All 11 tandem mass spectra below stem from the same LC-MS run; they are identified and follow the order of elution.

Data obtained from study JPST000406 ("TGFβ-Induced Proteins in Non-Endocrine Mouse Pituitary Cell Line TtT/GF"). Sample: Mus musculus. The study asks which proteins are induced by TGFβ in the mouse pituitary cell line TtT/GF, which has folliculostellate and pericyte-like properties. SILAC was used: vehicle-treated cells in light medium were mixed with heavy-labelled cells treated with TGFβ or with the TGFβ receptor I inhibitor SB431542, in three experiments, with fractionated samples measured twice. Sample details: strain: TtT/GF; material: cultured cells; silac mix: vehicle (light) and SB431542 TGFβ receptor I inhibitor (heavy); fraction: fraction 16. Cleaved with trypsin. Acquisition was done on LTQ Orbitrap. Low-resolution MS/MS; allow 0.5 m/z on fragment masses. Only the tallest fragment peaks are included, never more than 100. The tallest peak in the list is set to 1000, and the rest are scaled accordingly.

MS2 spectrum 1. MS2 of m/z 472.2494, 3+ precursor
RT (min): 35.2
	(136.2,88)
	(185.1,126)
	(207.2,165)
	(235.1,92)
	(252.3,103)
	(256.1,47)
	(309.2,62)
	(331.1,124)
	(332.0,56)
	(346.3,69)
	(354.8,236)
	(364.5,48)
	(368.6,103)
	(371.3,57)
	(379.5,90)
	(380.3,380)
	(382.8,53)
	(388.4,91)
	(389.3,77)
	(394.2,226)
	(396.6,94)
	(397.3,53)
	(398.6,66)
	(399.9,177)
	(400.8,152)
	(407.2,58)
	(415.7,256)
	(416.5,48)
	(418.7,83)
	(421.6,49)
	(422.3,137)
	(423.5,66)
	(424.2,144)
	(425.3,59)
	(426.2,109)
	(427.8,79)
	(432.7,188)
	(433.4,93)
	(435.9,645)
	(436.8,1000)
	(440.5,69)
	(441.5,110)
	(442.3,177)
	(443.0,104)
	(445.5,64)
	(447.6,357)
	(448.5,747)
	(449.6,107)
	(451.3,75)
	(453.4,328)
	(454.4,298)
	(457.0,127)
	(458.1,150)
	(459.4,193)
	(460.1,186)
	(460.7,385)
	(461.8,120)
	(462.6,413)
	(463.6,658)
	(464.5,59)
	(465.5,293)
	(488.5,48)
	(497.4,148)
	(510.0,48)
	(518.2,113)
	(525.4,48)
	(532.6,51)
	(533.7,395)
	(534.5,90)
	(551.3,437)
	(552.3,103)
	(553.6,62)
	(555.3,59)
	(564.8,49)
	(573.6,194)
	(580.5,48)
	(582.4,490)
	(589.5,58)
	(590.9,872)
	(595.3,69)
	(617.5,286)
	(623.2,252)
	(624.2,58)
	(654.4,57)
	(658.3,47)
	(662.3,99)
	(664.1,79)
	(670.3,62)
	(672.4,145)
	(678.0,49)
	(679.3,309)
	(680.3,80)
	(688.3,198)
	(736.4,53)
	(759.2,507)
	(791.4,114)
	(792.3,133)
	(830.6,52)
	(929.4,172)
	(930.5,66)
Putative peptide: AYNHHIQELQR[Label:13C(6)] [99%]
PTMs: a heavy SILAC label on R11 | Calculated mass: 1413.7209 Da | Backbone bonds with an ion: 9 of 10 | Species: Mus musculus
Explained peaks: 309.2 [y2]; 422.3 [y3]; 551.3 [y4]; 679.3 [y5]; 792.3 [y6]; 396.6 [y6^2]; 929.4 [y7]; 465.5 [y7^2]; 533.7 [y8^2]; 590.9 [y9^2]; 672.4 [y10^2]; 448.5 [y10^3]; 235.1 [b2]; 623.2 [b5]; 736.4 [b6]; 368.6 [b6^2]; 432.7 [b7^2]; 497.4 [b8^2]; 331.1 [b3-18 or y5-18^2]; 552.3 [y4 13C]; 624.2 [b5 13C]; 680.3 [y5 13C]; 930.5 [y7 13C]

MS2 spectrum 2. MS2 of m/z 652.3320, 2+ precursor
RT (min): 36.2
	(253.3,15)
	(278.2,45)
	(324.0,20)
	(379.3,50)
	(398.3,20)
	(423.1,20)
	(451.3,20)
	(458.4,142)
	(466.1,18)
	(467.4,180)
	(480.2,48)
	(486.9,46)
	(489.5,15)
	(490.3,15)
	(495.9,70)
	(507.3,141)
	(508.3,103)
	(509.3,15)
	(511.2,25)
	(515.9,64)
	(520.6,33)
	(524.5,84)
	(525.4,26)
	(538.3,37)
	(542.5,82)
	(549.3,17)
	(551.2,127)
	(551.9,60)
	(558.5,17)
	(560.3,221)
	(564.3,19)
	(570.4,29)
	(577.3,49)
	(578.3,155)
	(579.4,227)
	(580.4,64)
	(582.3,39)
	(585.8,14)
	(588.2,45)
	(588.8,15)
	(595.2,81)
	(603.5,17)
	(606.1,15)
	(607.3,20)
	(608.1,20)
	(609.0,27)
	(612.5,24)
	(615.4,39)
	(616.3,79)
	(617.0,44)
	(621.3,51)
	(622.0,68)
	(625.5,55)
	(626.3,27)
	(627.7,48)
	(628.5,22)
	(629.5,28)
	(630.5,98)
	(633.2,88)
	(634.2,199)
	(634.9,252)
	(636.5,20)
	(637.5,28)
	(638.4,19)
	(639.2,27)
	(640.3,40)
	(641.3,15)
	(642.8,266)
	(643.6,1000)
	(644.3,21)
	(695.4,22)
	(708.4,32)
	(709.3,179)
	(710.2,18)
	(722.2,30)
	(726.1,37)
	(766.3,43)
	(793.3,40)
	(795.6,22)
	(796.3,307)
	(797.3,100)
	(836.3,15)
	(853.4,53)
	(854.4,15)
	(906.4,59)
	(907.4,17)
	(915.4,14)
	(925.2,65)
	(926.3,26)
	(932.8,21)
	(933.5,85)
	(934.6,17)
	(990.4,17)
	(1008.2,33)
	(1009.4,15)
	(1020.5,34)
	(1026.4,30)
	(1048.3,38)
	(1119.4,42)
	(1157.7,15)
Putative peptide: ALADHSMAQTPR[Label:13C(6)] [99%]
PTMs: a heavy SILAC label on R12 | Calculated mass: 1302.6446 Da | Backbone bonds with an ion: 8 of 11 | Species: Mus musculus
Explained peaks: 278.2 [y2]; 379.3 [y3]; 507.3 [y4]; 578.3 [y5]; 709.3 [y6]; 796.3 [y7]; 933.5 [y8]; 467.4 [y8^2]; 1119.4 [y10]; 595.2 [b6]; 925.2 [b9]; 1026.4 [b10]; 458.4 [y8-18^2]; 551.2 [y10-18^2]; 577.3 [b6-18]; 708.4 [b7-18]; 480.2 [a5]; 560.3 [y5-18 or y10^2]; 643.6 [precursor-18^2]; 710.2 [y6 13C]; 926.3 [b9 13C]; 934.6 [y8 13C]

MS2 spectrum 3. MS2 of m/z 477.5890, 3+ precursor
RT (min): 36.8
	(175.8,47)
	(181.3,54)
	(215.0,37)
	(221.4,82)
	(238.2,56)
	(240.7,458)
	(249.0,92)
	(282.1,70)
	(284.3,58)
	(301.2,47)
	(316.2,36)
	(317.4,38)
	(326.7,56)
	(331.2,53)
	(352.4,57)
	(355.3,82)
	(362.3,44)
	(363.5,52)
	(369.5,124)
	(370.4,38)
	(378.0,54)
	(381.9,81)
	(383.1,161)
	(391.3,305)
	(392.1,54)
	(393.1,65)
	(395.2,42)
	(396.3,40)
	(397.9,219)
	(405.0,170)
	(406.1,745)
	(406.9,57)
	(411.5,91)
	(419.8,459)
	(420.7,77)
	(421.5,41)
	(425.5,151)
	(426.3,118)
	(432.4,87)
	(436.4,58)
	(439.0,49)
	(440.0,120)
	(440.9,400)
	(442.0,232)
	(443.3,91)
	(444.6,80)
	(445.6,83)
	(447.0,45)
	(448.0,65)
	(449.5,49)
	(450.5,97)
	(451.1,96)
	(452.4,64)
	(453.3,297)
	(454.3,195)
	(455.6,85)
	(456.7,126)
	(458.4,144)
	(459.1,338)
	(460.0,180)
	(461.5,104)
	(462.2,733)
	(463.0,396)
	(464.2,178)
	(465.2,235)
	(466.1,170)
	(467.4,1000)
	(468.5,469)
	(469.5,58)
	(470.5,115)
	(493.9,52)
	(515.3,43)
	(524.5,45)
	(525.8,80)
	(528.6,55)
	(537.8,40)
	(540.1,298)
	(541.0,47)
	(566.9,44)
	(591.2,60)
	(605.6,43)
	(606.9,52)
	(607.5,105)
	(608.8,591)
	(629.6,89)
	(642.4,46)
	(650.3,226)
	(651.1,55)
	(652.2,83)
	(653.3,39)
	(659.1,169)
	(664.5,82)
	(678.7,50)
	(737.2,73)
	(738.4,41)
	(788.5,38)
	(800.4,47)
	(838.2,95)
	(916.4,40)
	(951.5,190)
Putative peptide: LTHYHEGLPTTR[Label:13C(6)] [99%]
PTMs: a heavy SILAC label on R12 | Calculated mass: 1429.7409 Da | Backbone bonds with an ion: 10 of 11 | Species: Mus musculus
Explained peaks: 282.1 [y2]; 383.1 [y3]; 240.7 [y4^2]; 650.3 [y6]; 916.4 [y8]; 459.1 [y8^2]; 540.1 [y9^2]; 608.8 [y10^2]; 406.1 [y10^3]; 440.0 [y11^3]; 215.0 [b2]; 652.2 [b5]; 391.3 [b6^2]; 838.2 [b7]; 419.8 [b7^2]; 951.5 [b8]; 467.4 [b8-18^2]; 653.3 [b5 13C]

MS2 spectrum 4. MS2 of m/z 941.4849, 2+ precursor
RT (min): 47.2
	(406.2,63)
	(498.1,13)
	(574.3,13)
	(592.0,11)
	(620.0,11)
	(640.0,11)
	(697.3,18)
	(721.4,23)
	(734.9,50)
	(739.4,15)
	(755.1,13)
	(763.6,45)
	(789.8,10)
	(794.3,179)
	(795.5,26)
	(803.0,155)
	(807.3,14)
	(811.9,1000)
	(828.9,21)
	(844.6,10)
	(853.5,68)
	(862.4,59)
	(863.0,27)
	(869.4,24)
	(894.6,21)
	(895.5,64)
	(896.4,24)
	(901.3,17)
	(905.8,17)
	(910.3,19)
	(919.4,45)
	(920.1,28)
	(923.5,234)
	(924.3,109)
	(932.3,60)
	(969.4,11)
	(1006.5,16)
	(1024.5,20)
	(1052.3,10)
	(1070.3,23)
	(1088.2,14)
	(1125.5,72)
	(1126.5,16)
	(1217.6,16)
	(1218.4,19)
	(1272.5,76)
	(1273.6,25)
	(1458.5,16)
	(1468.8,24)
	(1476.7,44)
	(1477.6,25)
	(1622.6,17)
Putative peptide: GTTPGPVFTETPGPHPQR[Label:13C(6)] [99%]
PTMs: a heavy SILAC label on R18 | Calculated mass: 1880.9476 Da | Backbone bonds with an ion: 10 of 17 | Species: Mus musculus
Explained peaks: 406.2 [y3]; 794.3 [y7]; 895.5 [y8]; 1024.5 [y9]; 1125.5 [y10]; 1272.5 [y11]; 1468.8 [y13]; 734.9 [y13^2]; 763.6 [y14^2]; 811.9 [y15^2]; 862.4 [y16^2]; 1476.7 [b15]; 1006.5 [y9-18]; 803.0 [y15-18^2]; 853.5 [y16-18^2]; 739.4 [b8-18]; 795.5 [y7 13C]; 896.4 [y8 13C]; 1126.5 [y10 13C]; 1273.6 [y11 13C]; 1477.6 [b15 13C]

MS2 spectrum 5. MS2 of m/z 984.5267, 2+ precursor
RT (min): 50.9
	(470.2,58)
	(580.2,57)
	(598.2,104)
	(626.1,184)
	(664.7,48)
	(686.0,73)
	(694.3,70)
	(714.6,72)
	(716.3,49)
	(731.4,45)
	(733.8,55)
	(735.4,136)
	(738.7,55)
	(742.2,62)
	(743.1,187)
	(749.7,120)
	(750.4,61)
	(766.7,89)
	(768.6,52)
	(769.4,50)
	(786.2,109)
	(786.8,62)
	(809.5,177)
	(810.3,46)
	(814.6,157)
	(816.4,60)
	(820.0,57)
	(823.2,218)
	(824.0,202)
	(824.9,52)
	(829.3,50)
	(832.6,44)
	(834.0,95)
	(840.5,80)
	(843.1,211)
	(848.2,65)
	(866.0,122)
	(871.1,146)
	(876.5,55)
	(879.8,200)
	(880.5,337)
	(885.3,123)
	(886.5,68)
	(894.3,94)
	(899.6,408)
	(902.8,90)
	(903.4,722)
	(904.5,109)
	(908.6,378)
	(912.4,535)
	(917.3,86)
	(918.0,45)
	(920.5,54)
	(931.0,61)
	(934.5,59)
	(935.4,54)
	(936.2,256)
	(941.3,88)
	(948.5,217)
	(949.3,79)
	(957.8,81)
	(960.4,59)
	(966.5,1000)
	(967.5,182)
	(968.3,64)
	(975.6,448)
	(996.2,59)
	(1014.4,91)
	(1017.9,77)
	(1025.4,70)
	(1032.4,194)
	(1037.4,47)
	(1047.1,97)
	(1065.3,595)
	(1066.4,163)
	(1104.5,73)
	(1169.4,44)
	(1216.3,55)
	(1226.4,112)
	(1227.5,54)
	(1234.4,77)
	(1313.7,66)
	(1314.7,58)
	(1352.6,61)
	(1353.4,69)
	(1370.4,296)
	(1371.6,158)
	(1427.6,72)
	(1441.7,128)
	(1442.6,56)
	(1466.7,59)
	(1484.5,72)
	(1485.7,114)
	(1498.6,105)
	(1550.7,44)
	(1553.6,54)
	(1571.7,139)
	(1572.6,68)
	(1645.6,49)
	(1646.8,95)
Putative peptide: VALLSGGGSGHEPAHAGFIGK[Label:13C(6)] [99%]
PTMs: a heavy SILAC label on K21 | Calculated mass: 1967.0320 Da | Backbone bonds with an ion: 15 of 20 | Species: Mus musculus
Explained peaks: 470.2 [y4]; 735.4 [y7]; 903.4 [y9]; 1032.4 [y10]; 1169.4 [y11]; 1226.4 [y12]; 1427.6 [y15]; 1484.5 [y16]; 1571.7 [y17]; 786.2 [y17^2]; 843.1 [y18^2]; 899.6 [y19^2]; 742.2 [b9]; 936.2 [b11]; 1065.3 [b12]; 1441.7 [b16]; 1498.6 [b17]; 749.7 [b17^2]; 1645.6 [b18]; 823.2 [b18^2]; 879.8 [b19^2]; 908.6 [b20^2]; 885.3 [y9-18]; 1014.4 [y10-18]; 1553.6 [y17-18]; 1037.4 [a12]; 598.2 [y6 or b7]; 1370.4 [y14 or b15]; 975.6 [precursor-18^2]; 886.5 [y9-18 13C]; 904.5 [y9 13C]; 1066.4 [b12 13C]; 1227.5 [y12 13C]; 1442.6 [b16 13C]; 1572.6 [y17 13C]

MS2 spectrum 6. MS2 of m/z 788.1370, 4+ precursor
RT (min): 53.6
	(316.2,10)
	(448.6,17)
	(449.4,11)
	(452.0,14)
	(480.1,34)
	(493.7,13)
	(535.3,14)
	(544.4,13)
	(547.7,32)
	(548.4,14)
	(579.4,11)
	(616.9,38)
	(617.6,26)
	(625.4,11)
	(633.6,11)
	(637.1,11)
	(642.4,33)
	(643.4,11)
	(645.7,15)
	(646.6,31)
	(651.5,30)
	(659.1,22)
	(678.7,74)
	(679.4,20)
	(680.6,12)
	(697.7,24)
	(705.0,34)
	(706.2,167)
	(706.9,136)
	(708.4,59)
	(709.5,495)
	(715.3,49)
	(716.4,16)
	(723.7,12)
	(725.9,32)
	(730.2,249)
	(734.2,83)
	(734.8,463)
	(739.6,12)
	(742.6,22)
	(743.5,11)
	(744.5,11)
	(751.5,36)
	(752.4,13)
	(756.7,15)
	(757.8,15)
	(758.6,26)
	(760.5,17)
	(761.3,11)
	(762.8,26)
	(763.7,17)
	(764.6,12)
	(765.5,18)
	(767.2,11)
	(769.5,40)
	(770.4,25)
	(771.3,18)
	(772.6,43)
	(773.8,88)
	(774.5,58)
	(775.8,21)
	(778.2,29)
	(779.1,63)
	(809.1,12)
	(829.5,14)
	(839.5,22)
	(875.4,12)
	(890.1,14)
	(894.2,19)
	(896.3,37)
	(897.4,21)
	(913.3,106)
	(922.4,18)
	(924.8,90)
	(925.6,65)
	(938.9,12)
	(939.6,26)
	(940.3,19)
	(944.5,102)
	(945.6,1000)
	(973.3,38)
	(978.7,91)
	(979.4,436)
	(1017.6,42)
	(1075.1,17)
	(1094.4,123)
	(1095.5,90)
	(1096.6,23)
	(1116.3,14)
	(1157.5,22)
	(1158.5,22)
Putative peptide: TLTPGGHAEHDGQPYC[Carbamidomethyl]HK[Label:13C(6)]PC[Carbamidomethyl]YGILFGPK[Label:13C(6)] [98%]
PTMs: carbamidomethylation on C16, a heavy SILAC label on K18, carbamidomethylation on C20 and a heavy SILAC label on K28 | Calculated mass: 3148.5050 Da | Backbone bonds with an ion: 6 of 27 | Species: Mus musculus
Explained peaks: 1157.5 [y10]; 924.8 [y15^2]; 1017.6 [y17^2]; 913.3 [y24^3]; 945.6 [y25^3]; 979.4 [y26^3]

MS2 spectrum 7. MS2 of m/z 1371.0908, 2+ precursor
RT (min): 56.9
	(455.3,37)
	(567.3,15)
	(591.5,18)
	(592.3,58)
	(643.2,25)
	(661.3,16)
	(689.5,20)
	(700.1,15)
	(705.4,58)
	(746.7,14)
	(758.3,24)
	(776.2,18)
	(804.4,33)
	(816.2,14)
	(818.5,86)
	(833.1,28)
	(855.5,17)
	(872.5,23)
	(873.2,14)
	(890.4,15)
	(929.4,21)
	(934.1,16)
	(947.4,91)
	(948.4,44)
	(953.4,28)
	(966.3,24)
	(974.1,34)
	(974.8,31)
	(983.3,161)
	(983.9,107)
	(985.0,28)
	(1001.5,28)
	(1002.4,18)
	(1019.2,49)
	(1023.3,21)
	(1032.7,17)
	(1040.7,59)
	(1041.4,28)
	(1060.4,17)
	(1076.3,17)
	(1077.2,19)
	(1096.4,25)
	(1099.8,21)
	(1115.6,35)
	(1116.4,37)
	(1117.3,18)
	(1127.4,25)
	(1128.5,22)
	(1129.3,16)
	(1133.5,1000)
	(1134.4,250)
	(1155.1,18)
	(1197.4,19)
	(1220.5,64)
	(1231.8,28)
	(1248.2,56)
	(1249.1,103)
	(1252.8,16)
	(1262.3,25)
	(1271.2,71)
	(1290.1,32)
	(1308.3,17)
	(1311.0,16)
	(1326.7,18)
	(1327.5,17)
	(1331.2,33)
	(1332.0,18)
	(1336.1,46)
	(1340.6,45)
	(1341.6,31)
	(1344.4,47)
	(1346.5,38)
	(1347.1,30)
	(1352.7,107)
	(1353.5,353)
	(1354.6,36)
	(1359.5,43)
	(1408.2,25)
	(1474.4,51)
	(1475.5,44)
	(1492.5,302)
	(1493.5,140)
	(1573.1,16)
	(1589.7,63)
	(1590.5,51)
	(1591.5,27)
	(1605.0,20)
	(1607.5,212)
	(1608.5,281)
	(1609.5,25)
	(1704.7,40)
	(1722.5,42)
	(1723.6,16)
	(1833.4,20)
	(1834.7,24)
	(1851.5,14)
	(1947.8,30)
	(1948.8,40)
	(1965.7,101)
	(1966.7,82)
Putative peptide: SLTMVEDNEDDDEDGEELLHHHR[Label:13C(6)] [99%]
PTMs: a heavy SILAC label on R23 | Calculated mass: 2740.1614 Da | Backbone bonds with an ion: 11 of 22
Explained peaks: 455.3 [y3]; 592.3 [y4]; 705.4 [y5]; 818.5 [y6]; 947.4 [y7]; 1133.5 [y9]; 1492.5 [y12]; 1607.5 [y13]; 804.4 [y13^2]; 1965.7 [y16]; 983.3 [y16^2]; 1220.5 [y20^2]; 1019.2 [b9]; 1249.1 [b11]; 1608.5 [b14]; 929.4 [y7-18]; 1359.5 [y11-18]; 1474.4 [y12-18]; 1589.7 [y13-18]; 1704.7 [y14-18]; 1834.7 [y15-17]; 1947.8 [y16-18]; 1948.8 [y16-17]; 643.2 [b6-18]; 758.3 [b7-18]; 1001.5 [b9-18]; 1346.5 [b12-18]; 948.4 [y7 13C]; 1609.5 [b14 13C]; 1966.7 [y16 13C]

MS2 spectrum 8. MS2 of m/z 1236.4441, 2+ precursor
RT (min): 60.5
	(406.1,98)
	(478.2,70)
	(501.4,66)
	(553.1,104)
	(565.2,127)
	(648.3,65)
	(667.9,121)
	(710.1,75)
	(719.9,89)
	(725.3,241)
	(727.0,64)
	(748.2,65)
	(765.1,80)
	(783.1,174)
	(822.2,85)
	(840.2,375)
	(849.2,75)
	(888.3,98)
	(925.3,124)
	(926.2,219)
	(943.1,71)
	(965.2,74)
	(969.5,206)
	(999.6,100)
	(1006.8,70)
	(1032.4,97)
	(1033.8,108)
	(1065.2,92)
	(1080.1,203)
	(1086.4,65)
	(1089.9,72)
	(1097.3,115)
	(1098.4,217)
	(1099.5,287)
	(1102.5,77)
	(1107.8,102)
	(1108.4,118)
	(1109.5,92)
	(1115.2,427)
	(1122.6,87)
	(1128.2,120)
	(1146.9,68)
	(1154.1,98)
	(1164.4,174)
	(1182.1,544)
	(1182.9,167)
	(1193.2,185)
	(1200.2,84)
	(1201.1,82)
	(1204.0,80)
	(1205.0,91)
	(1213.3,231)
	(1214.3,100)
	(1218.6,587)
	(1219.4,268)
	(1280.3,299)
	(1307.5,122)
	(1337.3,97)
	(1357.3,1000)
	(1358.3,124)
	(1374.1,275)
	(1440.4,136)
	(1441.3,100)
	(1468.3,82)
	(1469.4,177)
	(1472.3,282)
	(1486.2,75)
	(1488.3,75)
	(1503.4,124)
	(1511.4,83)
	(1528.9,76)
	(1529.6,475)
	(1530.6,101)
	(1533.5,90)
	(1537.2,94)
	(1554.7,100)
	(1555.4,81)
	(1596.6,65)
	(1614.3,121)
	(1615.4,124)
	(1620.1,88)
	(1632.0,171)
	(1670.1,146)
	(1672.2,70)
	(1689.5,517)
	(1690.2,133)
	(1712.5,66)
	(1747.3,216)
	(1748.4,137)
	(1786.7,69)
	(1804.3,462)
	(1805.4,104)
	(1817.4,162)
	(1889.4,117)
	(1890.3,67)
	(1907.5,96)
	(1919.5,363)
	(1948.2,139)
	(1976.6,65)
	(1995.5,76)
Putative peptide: C[Carbamidomethyl]NMFDDC[Carbamidomethyl]GDGSDEEDC[Carbamidomethyl]SIDPK[Label:13C(6)] [99%]
PTMs: carbamidomethylation on C1, carbamidomethylation on C7, carbamidomethylation on C16 and a heavy SILAC label on K21 | Calculated mass: 2470.8601 Da | Backbone bonds with an ion: 15 of 20 | Species: Mus musculus
Explained peaks: 478.2 [y4]; 565.2 [y5]; 725.3 [y6]; 840.2 [y7]; 969.5 [y8]; 1098.4 [y9]; 1213.3 [y10]; 1357.3 [y12]; 1472.3 [y13]; 1529.6 [y14]; 1689.5 [y15]; 1804.3 [y16]; 1919.5 [y17]; 1033.8 [y18^2]; 1099.5 [y19^2]; 406.1 [b3]; 553.1 [b4]; 667.9 [b5]; 783.1 [b6]; 943.1 [b7]; 1115.2 [b9]; 1374.1 [b12]; 1503.4 [b13]; 1747.3 [b15]; 1907.5 [b16]; 822.2 [y7-18]; 1511.4 [y14-18]; 925.3 [b7-18]; 926.2 [b7-17]; 1097.3 [b9-18]; 1154.1 [b10-18]; 1486.2 [b13-17]; 1614.3 [b14-18]; 1889.4 [b16-18]; 1976.6 [b17-18]; 765.1 [b6-18 or y14^2]; 1214.3 [y10 13C]; 1358.3 [y12 13C]; 1530.6 [y14 13C]; 1615.4 [b14-18 13C]; 1748.4 [b15 13C]; 1805.4 [y16 13C]

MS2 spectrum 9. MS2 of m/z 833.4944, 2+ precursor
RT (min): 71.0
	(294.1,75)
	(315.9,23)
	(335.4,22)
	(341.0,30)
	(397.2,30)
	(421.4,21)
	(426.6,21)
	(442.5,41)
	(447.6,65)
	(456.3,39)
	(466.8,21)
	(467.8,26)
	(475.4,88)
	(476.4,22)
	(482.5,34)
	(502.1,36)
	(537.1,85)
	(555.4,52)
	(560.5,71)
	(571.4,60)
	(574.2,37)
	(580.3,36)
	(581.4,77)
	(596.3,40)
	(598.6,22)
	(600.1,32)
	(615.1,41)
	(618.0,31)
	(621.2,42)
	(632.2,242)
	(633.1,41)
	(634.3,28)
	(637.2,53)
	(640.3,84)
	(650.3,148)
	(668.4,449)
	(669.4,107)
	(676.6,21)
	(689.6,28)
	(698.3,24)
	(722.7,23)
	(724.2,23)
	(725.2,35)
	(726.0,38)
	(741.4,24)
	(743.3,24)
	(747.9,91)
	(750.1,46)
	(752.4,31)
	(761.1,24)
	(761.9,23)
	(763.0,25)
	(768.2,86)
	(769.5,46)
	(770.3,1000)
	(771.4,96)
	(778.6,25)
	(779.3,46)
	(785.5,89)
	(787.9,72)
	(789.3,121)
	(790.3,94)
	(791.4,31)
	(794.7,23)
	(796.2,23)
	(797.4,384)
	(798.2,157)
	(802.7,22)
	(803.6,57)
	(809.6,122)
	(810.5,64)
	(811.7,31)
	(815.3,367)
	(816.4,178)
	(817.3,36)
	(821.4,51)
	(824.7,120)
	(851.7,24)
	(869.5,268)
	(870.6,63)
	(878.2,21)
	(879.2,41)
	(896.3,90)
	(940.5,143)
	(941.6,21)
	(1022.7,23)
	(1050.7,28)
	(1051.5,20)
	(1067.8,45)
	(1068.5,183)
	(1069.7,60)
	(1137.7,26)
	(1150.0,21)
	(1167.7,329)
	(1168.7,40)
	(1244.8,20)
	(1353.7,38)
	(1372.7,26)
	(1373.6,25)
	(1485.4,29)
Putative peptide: ALQSVVQAVPLHELR[Label:13C(6)] [99%]
PTMs: a heavy SILAC label on R15 | Calculated mass: 1664.9669 Da | Backbone bonds with an ion: 7 of 14 | Species: Mus musculus
Explained peaks: 294.1 [y2]; 770.3 [y6]; 869.5 [y7]; 940.5 [y8]; 1068.5 [y9]; 1167.7 [y10]; 1353.7 [y12]; 797.4 [b8]; 896.3 [b9]; 1372.7 [b13]; 752.4 [y6-18]; 668.4 [y12-18^2]; 580.3 [b6-18]; 581.4 [b6-17]; 779.3 [b8-18]; 824.7 [precursor-18^2]; 771.4 [y6 13C]; 798.2 [b8 13C]; 870.6 [y7 13C]; 941.6 [y8 13C]; 1069.7 [y9 13C]; 1168.7 [y10 13C]; 1373.6 [b13 13C]

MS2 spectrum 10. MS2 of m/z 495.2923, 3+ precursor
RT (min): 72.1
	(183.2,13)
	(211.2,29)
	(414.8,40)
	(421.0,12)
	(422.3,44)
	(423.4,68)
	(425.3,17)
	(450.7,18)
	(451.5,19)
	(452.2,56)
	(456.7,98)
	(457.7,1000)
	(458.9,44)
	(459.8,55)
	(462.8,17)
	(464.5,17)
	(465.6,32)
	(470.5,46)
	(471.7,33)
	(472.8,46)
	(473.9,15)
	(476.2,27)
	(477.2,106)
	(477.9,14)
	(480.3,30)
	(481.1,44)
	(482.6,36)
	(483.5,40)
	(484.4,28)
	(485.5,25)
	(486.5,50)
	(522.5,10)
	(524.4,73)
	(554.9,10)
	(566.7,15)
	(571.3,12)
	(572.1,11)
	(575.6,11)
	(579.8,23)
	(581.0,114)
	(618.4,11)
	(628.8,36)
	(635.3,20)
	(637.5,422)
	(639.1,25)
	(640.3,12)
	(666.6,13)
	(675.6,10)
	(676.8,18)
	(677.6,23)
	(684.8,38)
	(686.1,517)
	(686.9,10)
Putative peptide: IPLLSDLNHQISK[Label:13C(6)] [99%]
PTMs: a heavy SILAC label on K13 | Calculated mass: 1482.8502 Da | Backbone bonds with an ion: 4 of 12 | Species: Mus musculus
Explained peaks: 423.4 [y7^2]; 581.0 [y10^2]; 637.5 [y11^2]; 686.1 [y12^2]; 457.7 [y12^3]; 211.2 [b2]

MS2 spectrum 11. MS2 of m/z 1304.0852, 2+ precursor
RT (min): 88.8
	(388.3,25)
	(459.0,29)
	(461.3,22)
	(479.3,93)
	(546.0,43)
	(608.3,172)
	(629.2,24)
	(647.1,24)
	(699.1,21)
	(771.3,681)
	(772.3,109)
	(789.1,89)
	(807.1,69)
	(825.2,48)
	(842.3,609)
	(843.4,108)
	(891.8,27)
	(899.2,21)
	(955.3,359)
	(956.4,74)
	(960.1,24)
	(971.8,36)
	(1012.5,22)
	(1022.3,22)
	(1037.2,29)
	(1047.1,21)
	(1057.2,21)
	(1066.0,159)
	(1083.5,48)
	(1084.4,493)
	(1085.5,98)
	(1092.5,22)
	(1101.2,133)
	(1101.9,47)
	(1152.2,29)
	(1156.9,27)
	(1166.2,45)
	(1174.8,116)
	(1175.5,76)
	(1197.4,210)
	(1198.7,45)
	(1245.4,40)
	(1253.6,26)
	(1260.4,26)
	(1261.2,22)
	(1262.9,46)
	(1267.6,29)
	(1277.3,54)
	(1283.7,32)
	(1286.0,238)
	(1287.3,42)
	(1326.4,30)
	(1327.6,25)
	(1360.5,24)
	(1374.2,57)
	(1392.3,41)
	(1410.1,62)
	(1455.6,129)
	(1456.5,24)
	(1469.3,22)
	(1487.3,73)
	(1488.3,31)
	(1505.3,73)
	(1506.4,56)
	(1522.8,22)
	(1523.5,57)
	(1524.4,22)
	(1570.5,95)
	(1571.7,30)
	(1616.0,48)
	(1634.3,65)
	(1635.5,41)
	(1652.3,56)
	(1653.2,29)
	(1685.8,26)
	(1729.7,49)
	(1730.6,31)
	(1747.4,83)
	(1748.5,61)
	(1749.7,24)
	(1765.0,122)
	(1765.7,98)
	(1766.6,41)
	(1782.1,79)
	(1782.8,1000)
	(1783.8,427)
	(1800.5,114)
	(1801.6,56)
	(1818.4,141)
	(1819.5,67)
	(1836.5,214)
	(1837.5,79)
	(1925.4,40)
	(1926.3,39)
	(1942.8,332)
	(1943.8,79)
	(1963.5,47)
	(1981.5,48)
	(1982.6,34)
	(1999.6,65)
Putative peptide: EEFASTC[Carbamidomethyl]PDDEEIELAYEQVAR[Label:13C(6)] [99%]
PTMs: carbamidomethylation on C7 and a heavy SILAC label on R22 | Calculated mass: 2606.1426 Da | Backbone bonds with an ion: 16 of 21 | Species: Mus musculus
Explained peaks: 479.3 [y4]; 608.3 [y5]; 771.3 [y6]; 842.3 [y7]; 955.3 [y8]; 1084.4 [y9]; 1197.4 [y10]; 1455.6 [y12]; 1570.5 [y13]; 1685.8 [y14]; 1782.8 [y15]; 891.8 [y15^2]; 1942.8 [y16]; 971.8 [y16^2]; 1022.3 [y17^2]; 1066.0 [y18^2]; 1101.2 [y19^2]; 1174.8 [y20^2]; 1037.2 [b9]; 1152.2 [b10]; 1523.5 [b13]; 1836.5 [b16]; 1999.6 [b17]; 459.0 [b4-18]; 546.0 [b5-18]; 647.1 [b6-18]; 807.1 [b7-18]; 1392.3 [b12-18]; 1634.3 [b14-18]; 1747.4 [b15-18]; 1818.4 [b16-18]; 1981.5 [b17-18]; 1765.7 [b15 or y15-17]; 772.3 [y6 13C]; 956.4 [y8 13C]; 1085.5 [y9 13C]; 1456.5 [y12 13C]; 1524.4 [b13 13C]; 1635.5 [b14-18 13C]; 1748.5 [b15-18 13C]; 1783.8 [y15 13C]; 1819.5 [b16-18 13C]; 1837.5 [b16 13C]; 1943.8 [y16 13C]; 1982.6 [b17-18 13C]